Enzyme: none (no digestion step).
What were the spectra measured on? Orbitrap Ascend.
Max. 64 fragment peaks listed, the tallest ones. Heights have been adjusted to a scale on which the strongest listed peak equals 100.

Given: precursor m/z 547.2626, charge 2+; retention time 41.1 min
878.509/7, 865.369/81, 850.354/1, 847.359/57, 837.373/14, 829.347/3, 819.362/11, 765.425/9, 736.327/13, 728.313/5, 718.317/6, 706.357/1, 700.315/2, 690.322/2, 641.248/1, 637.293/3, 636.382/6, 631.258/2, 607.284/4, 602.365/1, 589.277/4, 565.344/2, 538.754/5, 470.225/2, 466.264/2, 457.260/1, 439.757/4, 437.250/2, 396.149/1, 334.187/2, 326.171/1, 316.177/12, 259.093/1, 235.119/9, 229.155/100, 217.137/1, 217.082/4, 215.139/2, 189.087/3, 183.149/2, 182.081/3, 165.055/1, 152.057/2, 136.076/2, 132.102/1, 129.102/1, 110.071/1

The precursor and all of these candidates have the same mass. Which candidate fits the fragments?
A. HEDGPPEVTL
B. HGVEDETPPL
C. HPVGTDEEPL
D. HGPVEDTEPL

Choose C, HPVGTDEEPL. b and y ion matches: 1 for A, 3 for B, 7 for C and 4 for D.

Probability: 99%
Assignments: imm(H) at 110.071, y1 at 132.102, y2 at 229.155, b2 at 235.119, internal EE at 259.093, b3-18 at 316.177, b3 at 334.187, internal PVGTD at 470.225, parent-17(2+) at 538.754, b6-18 at 589.277, b6 at 607.284, b7-18 at 718.317, b7 at 736.327, a8 at 837.373, b8-18 at 847.359, b8 at 865.369
Looks chimeric with: SEIEAKVRY, 2+, precursor 547.80. Ions: y1 at 182.081, b2 at 217.082, y3 at 437.250, y4 at 565.344, y5 at 636.382, y6 at 765.425, y7 at 878.509